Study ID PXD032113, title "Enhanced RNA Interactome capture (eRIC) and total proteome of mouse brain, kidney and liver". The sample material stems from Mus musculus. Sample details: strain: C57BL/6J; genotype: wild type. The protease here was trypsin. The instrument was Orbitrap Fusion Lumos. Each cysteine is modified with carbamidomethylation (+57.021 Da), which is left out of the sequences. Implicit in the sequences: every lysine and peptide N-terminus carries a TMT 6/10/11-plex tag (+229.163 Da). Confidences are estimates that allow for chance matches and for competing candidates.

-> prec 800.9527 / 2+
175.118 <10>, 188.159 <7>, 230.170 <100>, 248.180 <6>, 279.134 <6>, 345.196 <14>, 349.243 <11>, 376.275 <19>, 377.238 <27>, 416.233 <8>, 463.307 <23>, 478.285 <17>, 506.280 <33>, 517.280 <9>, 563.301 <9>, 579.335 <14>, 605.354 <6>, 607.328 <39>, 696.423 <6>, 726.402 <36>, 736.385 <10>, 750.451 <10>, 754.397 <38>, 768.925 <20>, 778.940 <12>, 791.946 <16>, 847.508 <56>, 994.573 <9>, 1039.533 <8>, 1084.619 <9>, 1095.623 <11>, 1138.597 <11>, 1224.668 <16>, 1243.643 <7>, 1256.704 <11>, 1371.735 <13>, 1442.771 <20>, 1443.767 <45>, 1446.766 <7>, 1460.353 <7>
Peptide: FETFPTSVSK
ID confidence: 99%
Modifications: only the fixed ones
Chemical formula: C69[13C]8H119N13[15N]2O21
Theoretical neutral mass: 1599.8914 Da
Precursor mass error: -0.3 ppm
Explained intensity: 68%
Cleavages seen: 8 of 9
Observed mass: 1599.891 Da
Stretches of unproven order: T6-S7
Ions assigned:
175.118 <10> (?), 188.159 <7> (?), 230.170 <100> (tag ion), 248.180 <6> (?), 279.134 <6> (?), 345.196 <14> (?), 349.243 <11> (a1), 376.275 <19> (y1), 377.238 <27> (b1), 416.233 <8> (?), 463.307 <23> (y2), 478.285 <17> (a2), 506.280 <33> (b2), 517.280 <9> (?), 563.301 <9> (?), 579.335 <14> (a3), 605.354 <6> (?), 607.328 <39> (b3), 696.423 <6> (?), 726.402 <36> (a4), 736.385 <10> (b4-H2O), 750.451 <10> (y5), 754.397 <38> (b4), 768.925 <20> (?), 778.940 <12> (?), 791.946 <16> (precursor-H2O^2+), 847.508 <56> (y6), 994.573 <9> (y7), 1039.533 <8> (b7), 1084.619 <9> (?), 1095.623 <11> (y8), 1138.597 <11> (b8), 1224.668 <16> (y9), 1243.643 <7> (?), 1256.704 <11> (?), 1371.735 <13> (?), 1442.771 <20> (?), 1443.767 <45> (?), 1446.766 <7> (?), 1460.353 <7> (?)